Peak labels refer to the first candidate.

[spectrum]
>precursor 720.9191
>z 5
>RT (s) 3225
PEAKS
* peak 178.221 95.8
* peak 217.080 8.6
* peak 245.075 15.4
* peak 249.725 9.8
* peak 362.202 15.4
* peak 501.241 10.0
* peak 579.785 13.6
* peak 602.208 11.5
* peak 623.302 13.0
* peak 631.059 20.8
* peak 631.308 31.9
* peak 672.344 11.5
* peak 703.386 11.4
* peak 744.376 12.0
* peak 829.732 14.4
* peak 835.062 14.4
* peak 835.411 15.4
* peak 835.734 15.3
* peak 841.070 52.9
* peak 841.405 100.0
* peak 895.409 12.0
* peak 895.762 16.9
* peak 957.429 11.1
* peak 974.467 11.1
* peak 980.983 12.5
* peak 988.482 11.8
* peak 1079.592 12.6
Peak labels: y8 (974.47), y10++ (579.79), y11++ (623.30), y12++ (744.38), y22+++ (841.07), y23+++ (895.41), y25+++ (957.43), b2 (245.08), b5 (602.21), a2 (217.08), y22+++ 13C (841.41)
First choice: DENNEEDAYPDNVHAAAEEK(+114.04)SAIQANDHHPR
Conf.: fairly confident, 90%
Not ruled out: -
Theoretical neutral mass: 3599.5534 Da
Precursor error: +1.6 ppm
Intensity explained: 45%
From protein: Cationic amino acid transporter 2 (SLC7A2, P52569)
Residues: 613-643
Residues the ladder does not order: D1-E2, N3-E5, D7-A8, P10-E19, A22-I23, Q24-R31

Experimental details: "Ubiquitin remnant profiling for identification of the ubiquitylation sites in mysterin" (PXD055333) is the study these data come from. This one is from Homo sapiens. The sample: strain: HEK293T; material: cells; genotype: mysterin RING finger and RZ finger mutant (H4014N/H4509A) overexpression; extract: K-ε-GG ubiquitin remnant peptide enrichment. Cleaved with trypsin. Instrument: Orbitrap Fusion Lumos; fragmentation: HCD.